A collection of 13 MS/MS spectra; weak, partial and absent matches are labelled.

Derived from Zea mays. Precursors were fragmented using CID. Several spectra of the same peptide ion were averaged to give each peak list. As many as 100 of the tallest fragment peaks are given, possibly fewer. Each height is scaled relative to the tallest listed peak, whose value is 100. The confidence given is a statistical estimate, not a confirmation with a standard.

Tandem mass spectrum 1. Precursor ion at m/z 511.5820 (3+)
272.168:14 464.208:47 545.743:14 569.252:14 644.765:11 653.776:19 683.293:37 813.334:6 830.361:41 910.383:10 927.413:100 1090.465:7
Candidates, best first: {"LIESYPFNC(+57.02)HPR": 0.99}
Ions assigned: {"y7": 927.41, "y7^2": 464.21, "y6": 830.36, "y5": 683.29, "y10^2": 653.78, "y8^2": 545.74, "y2": 272.17, "y4": 569.25, "y10-H2O^2": 644.77, "y7-NH3": 910.38, "y8": 1090.47, "y6-NH3": 813.33}

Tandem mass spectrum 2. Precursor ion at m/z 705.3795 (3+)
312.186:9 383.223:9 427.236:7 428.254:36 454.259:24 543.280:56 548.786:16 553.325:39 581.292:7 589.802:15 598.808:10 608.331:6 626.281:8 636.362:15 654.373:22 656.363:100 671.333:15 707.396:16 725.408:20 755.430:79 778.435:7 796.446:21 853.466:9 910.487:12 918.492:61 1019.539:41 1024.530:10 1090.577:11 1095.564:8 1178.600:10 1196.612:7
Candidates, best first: {"PLTAAVTAAGGNATYVLDGVPR": 0.99}
Ions assigned: {"y6": 656.36, "y7": 755.43, "y8": 918.49, "y5": 543.28, "y9": 1019.54, "b6": 553.33, "y4": 428.25, "b5": 454.26, "b7": 654.37, "b9": 796.45, "b8": 725.41, "b8-H2O": 707.40, "b7-H2O": 636.36, "b11": 910.49, "y10": 1090.58, "b14-H2O": 1178.60, "b12": 1024.53, "b4": 383.22, "b10": 853.47, "b3": 312.19, "b13": 1095.56, "b9-H2O": 778.44, "b14": 1196.61}

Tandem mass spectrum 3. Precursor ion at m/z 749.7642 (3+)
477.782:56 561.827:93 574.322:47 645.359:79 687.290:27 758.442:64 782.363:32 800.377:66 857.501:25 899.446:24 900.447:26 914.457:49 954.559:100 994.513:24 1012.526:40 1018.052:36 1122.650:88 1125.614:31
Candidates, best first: {"LVPELDMTLLPAPVLAVQATR": 0.90}
Ions assigned: {"y9": 954.56, "y11^2": 561.83, "y11": 1122.65, "y6": 645.36, "y7": 758.44, "y9^2": 477.78, "y5": 574.32, "b9": 1012.53, "y19^2": 1018.05, "b10": 1125.61, "int. PELDMT": 687.29, "b8 M+1": 900.45, "y8": 857.50, "b9-H2O": 994.51, "b8": 899.45}

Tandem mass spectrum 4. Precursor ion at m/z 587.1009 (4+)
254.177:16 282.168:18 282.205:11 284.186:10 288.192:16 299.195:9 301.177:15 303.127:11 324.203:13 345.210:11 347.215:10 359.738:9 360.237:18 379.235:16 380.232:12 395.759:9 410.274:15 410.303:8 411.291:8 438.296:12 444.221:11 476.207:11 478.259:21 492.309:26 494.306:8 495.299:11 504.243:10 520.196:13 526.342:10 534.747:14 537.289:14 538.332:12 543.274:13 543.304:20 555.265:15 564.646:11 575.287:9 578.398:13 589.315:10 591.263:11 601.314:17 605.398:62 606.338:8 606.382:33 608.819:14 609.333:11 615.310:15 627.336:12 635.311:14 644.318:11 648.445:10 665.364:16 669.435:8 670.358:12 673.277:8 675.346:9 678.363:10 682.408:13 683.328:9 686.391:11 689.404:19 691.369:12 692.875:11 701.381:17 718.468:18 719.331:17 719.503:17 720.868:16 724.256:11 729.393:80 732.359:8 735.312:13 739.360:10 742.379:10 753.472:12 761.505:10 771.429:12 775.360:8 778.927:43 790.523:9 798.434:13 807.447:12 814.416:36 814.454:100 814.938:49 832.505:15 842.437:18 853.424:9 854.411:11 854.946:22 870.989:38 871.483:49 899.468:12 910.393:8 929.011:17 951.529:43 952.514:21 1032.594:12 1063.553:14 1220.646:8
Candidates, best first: {"PAIPILLAVGAIHQHLIQN(+0.98)GLR": 0.85, "PAIPILLAVGAIHQHLIQ(+0.98)NGLR": 0.10}
The peaks do not settle the modification site.
Ions assigned, assuming the first: {"y7": 814.45, "y13^2": 729.39, "b6": 605.40, "y16^2 M+1": 871.48, "y8": 951.53, "y14^2": 778.93, "y16^2": 870.99, "b5": 492.31, "y15^3": 543.30, "b14-NH3^2": 689.40, "b3": 282.17, "b7": 718.47, "y6": 701.38, "y2": 288.19, "b4": 379.24, "a3": 254.18, "y11^2": 665.36, "y13-NH3^2": 720.87, "y10^2": 608.82, "y19^2": 1032.59, "y3": 345.21, "int. ILLA": 411.29}

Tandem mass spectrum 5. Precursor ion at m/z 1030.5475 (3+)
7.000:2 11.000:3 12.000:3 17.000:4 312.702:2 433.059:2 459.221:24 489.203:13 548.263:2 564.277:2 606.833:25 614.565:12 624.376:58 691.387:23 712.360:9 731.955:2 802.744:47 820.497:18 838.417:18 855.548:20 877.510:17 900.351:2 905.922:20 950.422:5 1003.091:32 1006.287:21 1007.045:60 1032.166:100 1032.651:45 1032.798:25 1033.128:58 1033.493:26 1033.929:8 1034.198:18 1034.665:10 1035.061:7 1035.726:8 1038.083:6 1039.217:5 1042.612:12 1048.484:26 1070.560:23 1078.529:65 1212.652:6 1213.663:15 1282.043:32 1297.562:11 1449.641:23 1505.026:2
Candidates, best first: {"LQVADNATHQPPPPATAPAPTHGPVPAALPR": 0.60, "something unlisted": 0.40}
Ions assigned: {"b10": 1078.53, "y6": 624.38, "y12^2": 606.83, "y22^2": 1070.56, "b14-NH3": 1449.64, "y8": 820.50, "y9": 877.51, "b7": 712.36, "y12": 1212.65, "b9": 950.42, "y6^2": 312.70}

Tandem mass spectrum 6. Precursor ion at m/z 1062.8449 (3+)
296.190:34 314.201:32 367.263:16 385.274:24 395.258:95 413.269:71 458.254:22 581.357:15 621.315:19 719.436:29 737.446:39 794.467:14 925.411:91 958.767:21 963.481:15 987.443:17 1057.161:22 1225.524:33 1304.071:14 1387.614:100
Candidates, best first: {"LLSVPAGVGGADDEAAAVHFAC(+57.02)N(+0.98)GWVYPVDK": 0.90}
Ions assigned: {"y27^2": 1387.61, "b4-H2O": 395.26, "b4": 413.27, "b8": 737.45, "b3-H2O": 296.19, "y23^2": 1225.52, "b3": 314.20, "b8-H2O": 719.44, "a4": 385.27, "prec-NH3^3": 1057.16, "y4": 458.25, "y5": 621.32, "y29^3": 987.44, "y8": 963.48, "b6": 581.36, "b9": 794.47}

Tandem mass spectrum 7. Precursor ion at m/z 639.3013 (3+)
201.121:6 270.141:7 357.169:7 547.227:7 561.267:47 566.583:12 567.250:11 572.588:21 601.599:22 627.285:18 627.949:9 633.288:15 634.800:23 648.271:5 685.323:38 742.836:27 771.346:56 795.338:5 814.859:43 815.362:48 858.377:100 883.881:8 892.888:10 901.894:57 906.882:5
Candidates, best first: {"LSSSGDTFPGSEHRPADR": 0.90}
Ions assigned: {"y16^2": 858.38, "y17^2": 901.89, "y14^2": 771.35, "y15^2 M+1": 815.36, "y10^2": 561.27, "y15^2": 814.86, "y12^2": 685.32, "y13^2": 742.84, "y11^2": 634.80, "y17^3": 601.60, "y16^3": 572.59, "prec-H2O^3": 633.29, "y17-H2O^2": 892.89, "b4-H2O": 357.17, "b6": 547.23, "b3-H2O": 270.14, "b2": 201.12, "b7": 648.27, "b8": 795.34}

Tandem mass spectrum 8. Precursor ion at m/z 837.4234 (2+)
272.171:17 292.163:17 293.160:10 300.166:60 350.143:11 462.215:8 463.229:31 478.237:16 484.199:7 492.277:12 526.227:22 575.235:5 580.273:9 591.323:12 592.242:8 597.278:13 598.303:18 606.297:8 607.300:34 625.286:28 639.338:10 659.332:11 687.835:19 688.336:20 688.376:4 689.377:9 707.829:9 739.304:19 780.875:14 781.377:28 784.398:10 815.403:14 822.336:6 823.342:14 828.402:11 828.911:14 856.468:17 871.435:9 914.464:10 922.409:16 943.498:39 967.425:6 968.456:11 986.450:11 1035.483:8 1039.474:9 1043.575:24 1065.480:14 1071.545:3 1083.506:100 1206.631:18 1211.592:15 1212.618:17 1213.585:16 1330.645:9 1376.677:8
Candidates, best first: {"LWYKPDTMFFTPK": 0.99}
Ions assigned: {"y9": 1083.51, "b2": 300.17, "b3": 463.23, "y11^2 M+1": 688.34, "y11^2": 687.84, "int. PDTMFF": 739.30, "int. YK": 292.16, "a2": 272.17, "int. WYK": 478.24, "y10": 1211.59, "y9-H2O": 1065.48, "prec-NH3^2": 828.91, "y12^2": 780.88, "y4": 492.28, "b4": 591.32, "y8": 986.45, "int. WY": 350.14, "y8-H2O": 968.46, "prec-H2O^2": 828.40, "y5": 639.34, "y7": 871.44, "int. PDTMF": 592.24, "b8": 1035.48, "y10^2": 606.30, "b5": 688.38}

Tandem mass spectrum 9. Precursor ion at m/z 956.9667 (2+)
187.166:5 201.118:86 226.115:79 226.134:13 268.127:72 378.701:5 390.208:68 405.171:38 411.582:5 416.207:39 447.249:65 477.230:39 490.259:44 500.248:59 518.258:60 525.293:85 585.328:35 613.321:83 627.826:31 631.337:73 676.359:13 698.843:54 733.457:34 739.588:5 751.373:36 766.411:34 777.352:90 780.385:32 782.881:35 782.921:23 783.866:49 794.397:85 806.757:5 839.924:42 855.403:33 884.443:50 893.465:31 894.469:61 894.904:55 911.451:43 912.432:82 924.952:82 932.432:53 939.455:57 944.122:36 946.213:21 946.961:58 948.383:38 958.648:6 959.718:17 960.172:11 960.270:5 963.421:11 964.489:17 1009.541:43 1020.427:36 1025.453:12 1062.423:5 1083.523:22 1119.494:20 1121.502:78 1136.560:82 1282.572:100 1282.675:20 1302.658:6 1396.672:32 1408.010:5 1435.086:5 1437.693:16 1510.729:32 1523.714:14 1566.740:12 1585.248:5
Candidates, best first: {"M(+15.99)SIGLIYVNEHYSGWK": 0.99}
Ions assigned: {"y10": 1282.57, "y6": 777.35, "b7": 794.40, "b6-H2O": 613.32, "b10": 1136.56, "prec-CH4SO^2": 924.95, "b6": 631.34, "y3": 390.21, "int. GLIY": 447.25, "b5": 518.26, "b5-H2O": 500.25, "a5": 490.26, "y14^2": 839.92, "y4": 477.23, "b4": 405.17, "y8": 1020.43, "a7": 766.41, "b8": 893.47, "y9": 1119.49, "b13": 1523.71}

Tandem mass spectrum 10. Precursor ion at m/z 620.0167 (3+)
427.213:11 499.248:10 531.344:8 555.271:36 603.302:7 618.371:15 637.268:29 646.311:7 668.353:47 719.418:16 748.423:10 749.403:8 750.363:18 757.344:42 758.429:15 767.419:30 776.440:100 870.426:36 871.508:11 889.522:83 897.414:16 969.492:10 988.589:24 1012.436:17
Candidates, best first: {"MAPITDQIVIGTSGTLIK": 0.90}
Ions assigned: {"y8": 776.44, "y9": 889.52, "int. PITDQI": 668.35, "b7": 757.34, "int. PITDQ": 555.27, "b8": 870.43, "y10": 988.59, "y7": 719.42, "y8-H2O": 758.43, "y6": 618.37, "int. PITD": 427.21, "y9-H2O": 871.51, "b9": 969.49, "y5": 531.34}

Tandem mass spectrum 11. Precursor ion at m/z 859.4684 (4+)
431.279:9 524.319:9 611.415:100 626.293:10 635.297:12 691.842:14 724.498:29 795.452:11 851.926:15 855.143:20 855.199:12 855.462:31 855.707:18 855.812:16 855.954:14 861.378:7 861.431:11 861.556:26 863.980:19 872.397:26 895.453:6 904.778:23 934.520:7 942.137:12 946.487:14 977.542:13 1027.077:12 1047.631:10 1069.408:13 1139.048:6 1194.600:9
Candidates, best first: {"LSQFC(+57.02)HVPVSNIVNLHDVTNIWHIPLLLR": 0.90}
Ions assigned: {"y5": 611.42, "y14-NH3^2": 855.46, "y6": 724.50, "y7": 861.56, "b7": 872.40, "y22^3": 855.14, "y14^2": 863.98, "b12^2": 691.84, "y14-NH3^2 M+1": 855.95, "y16^2": 977.54, "b11^2": 635.30, "prec-NH3^4": 855.20, "y17^2": 1027.08, "b24^3": 942.14, "y13^2": 795.45, "y8": 1047.63, "b11-H2O^2": 626.29, "b21^2": 1194.60, "y7^2": 431.28, "y8^2": 524.32}

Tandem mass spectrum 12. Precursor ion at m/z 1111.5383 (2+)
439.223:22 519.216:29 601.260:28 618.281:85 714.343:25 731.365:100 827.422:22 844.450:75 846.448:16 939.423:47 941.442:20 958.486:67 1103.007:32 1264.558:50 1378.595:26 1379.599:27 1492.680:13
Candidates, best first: {"NTTAMVIINPNNPC(+57.02)GSVYTR": 0.90}
Ions assigned: {"b7": 731.37, "b6": 618.28, "b8": 844.45, "b9": 958.49, "y11": 1264.56, "y8": 939.42, "prec-NH3^2": 1103.01, "b5": 519.22, "b6-NH3": 601.26, "y12 M+1": 1379.60, "y12": 1378.60, "b7-NH3": 714.34, "y3": 439.22, "b8-NH3": 827.42}

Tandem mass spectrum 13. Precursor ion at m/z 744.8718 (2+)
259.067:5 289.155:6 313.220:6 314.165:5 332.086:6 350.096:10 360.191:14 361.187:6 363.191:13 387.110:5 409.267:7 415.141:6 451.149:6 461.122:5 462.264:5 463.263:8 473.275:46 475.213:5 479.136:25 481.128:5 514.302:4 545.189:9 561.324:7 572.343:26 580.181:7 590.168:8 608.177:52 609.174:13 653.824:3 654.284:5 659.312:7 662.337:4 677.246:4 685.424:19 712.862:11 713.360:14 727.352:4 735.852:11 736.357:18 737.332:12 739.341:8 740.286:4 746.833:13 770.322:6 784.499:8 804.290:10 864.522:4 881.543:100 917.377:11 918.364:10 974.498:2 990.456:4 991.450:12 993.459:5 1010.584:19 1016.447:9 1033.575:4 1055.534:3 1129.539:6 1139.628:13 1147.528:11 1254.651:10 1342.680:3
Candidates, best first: {"M(+15.99)SDEEPVLVIANR": 0.99}
Ions assigned: {"y8": 881.54, "b5": 608.18, "y4": 473.28, "y5": 572.34, "b4": 479.14, "y9": 1010.58, "y6": 685.42, "prec-H2O^2 M+1": 736.36, "y3": 360.19, "prec-CH4SO^2 M+1": 713.36, "y10": 1139.63, "b5 M+1": 609.17, "b8": 917.38, "prec-H2O^2": 735.85, "prec-CH4SO^2": 712.86, "b3": 350.10, "y11": 1254.65, "b7": 804.29, "b9": 1016.45, "b5-H2O": 590.17, "y7": 784.50, "a5": 580.18, "b3-H2O": 332.09, "b4-CH4SO": 415.14, "y2": 289.16, "a4": 451.15, "b4-H2O": 461.12, "y12-H2O^2": 662.34, "y8-NH3": 864.52}